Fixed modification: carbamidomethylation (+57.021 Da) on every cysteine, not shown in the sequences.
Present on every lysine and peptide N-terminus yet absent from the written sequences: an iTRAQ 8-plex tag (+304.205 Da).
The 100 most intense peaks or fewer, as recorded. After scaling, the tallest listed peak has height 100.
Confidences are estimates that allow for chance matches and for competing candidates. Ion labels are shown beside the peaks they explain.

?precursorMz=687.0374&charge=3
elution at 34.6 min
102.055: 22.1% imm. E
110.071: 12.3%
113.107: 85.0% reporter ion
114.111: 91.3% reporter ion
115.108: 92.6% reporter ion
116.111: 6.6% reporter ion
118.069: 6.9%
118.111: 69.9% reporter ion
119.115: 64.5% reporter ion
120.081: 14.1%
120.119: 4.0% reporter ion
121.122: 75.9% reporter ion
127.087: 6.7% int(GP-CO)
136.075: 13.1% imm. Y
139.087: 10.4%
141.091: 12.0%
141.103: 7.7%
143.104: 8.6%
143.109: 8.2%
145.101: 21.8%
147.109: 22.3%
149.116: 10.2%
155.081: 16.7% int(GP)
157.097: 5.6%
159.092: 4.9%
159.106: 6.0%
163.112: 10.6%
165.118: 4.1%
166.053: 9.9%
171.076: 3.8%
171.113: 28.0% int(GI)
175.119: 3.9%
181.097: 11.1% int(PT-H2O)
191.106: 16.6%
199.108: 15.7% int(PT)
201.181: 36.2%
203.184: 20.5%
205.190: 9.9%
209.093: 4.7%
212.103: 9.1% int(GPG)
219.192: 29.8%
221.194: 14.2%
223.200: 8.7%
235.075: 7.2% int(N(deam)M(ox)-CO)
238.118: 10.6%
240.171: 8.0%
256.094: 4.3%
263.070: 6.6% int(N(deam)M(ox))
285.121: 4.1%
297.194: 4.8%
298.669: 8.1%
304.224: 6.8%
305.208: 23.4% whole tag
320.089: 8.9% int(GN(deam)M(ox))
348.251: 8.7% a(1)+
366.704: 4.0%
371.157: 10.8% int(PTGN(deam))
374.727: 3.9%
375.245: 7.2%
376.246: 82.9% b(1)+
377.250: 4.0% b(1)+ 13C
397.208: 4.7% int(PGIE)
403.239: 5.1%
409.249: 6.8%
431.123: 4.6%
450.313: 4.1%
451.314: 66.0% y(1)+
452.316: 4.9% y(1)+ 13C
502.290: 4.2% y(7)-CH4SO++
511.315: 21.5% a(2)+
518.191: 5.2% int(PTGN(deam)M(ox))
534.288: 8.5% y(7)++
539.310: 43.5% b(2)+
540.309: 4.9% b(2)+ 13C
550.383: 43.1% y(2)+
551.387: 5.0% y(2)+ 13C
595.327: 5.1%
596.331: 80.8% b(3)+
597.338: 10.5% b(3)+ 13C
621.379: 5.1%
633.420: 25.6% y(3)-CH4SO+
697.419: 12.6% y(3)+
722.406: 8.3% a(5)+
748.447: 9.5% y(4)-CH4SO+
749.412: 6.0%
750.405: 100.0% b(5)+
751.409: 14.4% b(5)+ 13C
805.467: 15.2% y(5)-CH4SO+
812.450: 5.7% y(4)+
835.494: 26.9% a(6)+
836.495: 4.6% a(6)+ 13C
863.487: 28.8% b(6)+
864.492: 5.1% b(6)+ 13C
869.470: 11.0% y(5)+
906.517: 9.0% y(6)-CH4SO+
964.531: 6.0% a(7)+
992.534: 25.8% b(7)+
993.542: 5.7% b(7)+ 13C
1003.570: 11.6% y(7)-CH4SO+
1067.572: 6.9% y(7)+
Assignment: AYGPGIEPTGN(deam)M(ox)VK
Certainty: secure
Also possible: none in contention
Mods: deamidation on N11 and oxidation on M12 | Molecular formula: C77[13C]14H147N21[15N]2O28S | Error: -0.6 ppm | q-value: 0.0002 | From protein: Filamin A (FLNA, A0A452E7C9) | Protein positions: 286-299 | Taxon: Capra hircus | Neutral mass: 2058.090 Da

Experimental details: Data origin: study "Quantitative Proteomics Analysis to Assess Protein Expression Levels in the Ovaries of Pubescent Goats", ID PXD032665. Derived from Capra hircus. The protease used was trypsin. What were the spectra measured on? Q Exactive HF.